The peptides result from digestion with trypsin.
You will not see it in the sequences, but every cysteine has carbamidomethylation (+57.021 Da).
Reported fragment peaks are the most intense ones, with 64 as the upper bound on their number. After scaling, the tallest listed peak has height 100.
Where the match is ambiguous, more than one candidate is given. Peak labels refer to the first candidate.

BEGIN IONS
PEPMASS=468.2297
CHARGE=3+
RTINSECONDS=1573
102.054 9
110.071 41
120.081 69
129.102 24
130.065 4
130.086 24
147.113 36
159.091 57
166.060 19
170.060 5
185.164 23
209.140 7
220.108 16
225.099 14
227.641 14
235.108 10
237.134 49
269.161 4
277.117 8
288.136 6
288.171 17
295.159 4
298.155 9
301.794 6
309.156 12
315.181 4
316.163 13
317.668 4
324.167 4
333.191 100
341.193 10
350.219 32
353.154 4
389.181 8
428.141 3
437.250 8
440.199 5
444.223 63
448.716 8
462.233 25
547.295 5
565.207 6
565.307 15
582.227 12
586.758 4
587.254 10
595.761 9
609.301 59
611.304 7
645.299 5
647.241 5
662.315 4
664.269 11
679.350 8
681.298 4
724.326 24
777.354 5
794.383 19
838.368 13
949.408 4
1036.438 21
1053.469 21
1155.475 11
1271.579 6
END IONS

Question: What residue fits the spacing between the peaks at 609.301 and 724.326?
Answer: Observed 115.025, residue mass 115.027, matched to aspartate (D).

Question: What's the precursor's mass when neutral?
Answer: That works out to 1401.667 Da: (m/z − 1.00728) × 3.

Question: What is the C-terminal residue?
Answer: K (lysine).

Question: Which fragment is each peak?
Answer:
147.113  y1 +K
333.191  y2 +W
462.233  y3 +E
609.301  y4 +F
724.326  y5 +D
838.368  y6 +N
1053.469  y8 +SQ
595.761  y9++ +H
645.299  y10++ +V
350.219  b3 +IVH
437.250  b4 +S
565.307  b5 +Q
679.350  b6 +N
794.383  b7 +D
129.102  y1-H2O
130.086  y1-NH3
315.181  y2-H2O
316.163  y2-NH3
444.223  y3-H2O
949.408  y7-NH3
1036.438  y8-NH3
586.758  y9-H2O++
587.254  y9-NH3++
1271.579  y10-H2O
547.295  b5-H2O
662.315  b6-NH3
777.354  b7-NH3
389.181  b7-NH3++
185.164  a2
209.140  int VH-CO
225.099  int HS
237.134  int VH
277.117  int FE
324.167  int VHS
353.154  int HSQ
102.054  imm(E)
110.071  imm(H)
120.081  imm(F)
159.091  imm(W)

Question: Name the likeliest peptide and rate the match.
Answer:
* IVHSQNDFEWK (confident)

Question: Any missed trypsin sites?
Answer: There are none.

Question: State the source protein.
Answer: Cupin type-2 domain-containing protein (SMACR_03348, A0A8S8ZK08), residues 33 to 43.

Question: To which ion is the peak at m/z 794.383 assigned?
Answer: What appears at m/z 794.383 is b7, namely the first 7 residues (IVHSQND), charge 1+.